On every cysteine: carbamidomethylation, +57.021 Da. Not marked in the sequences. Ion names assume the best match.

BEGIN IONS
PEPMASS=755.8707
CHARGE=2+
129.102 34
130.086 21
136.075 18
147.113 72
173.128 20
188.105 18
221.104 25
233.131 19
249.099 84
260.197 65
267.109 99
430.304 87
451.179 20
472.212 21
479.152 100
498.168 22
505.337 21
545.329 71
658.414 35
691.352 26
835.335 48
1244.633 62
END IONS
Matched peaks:
- 147.11: y1+ +K
- 260.20: y2+ +L
- 430.30: y4+ +GL
- 545.33: y5+ +N[Deamidated]
- 658.41: y6+ +L
- 1244.63: y11+
- 691.35: y12++ +H
- 267.11: b2+ +EH
- 129.10: y1-H2O+
- 130.09: y1-NH3+
- 249.10: b2-H2O+
- 479.15: b4-H2O+
Candidates:
1) EHDDLQDLN[Deamidated]GLLK (99%)
Modified residues: deamidation on N9; Formula: C64H103N17O25; Theoretical neutral mass: 1509.7311 Da; Explained intensity: 76%; Cleavages seen: 7 of 12; Residues the ladder does not order: D3-D7, G10-L11

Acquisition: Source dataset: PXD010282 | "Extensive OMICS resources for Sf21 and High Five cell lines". The study covers Spodoptera frugiperda and Trichoplusia ni. Proteins were cut into peptides with trypsin. Fragment m/z values are singly charged equivalents where a charge could be assigned, and as recorded otherwise.